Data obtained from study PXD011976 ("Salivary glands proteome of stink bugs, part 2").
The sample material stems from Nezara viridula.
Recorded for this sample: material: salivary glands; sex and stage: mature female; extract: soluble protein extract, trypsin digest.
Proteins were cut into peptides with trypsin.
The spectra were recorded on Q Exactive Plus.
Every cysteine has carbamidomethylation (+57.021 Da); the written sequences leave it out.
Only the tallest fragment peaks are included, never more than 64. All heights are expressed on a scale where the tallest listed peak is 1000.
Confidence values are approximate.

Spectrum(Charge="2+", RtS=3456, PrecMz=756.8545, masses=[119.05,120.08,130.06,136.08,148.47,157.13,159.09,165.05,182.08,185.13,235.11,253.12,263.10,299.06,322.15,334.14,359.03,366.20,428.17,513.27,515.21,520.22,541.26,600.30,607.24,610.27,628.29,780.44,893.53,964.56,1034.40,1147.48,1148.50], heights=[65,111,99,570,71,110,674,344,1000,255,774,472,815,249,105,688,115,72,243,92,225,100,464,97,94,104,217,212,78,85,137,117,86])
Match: DFAWSPTDNILAY
Match confidence: 99%
Other candidates: n/a
Error: +0.8 ppm
Intensity explained: 75%
Backbone bonds with an ion: 8 of 12
From protein: Eukaryotic translation initiation factor 3 subunit B (NEZAVI_LOCUS9808, A0A9P0MS38)
Location: 348-360
Species: Nezara viridula
Peptide ends: one end was not made by the enzyme
Residues the ladder does not order: D1-F2, P6-N9
Matched peaks: 182.08: y(1)+, 253.12: y(2)+, 366.20: y(3)+, 263.10: b(2)+, 334.14: b(3)+, 520.22: b(4)+, 607.24: b(5)+, 1034.40: b(9)+, 1147.48: b(10)+, 235.11: a(2)+, 157.13: LA-CO internal, 185.13: LA internal, 428.17: PTDN internal, 541.26: PTDNI internal, 120.08: immonium F, 136.08: immonium Y, 159.09: immonium W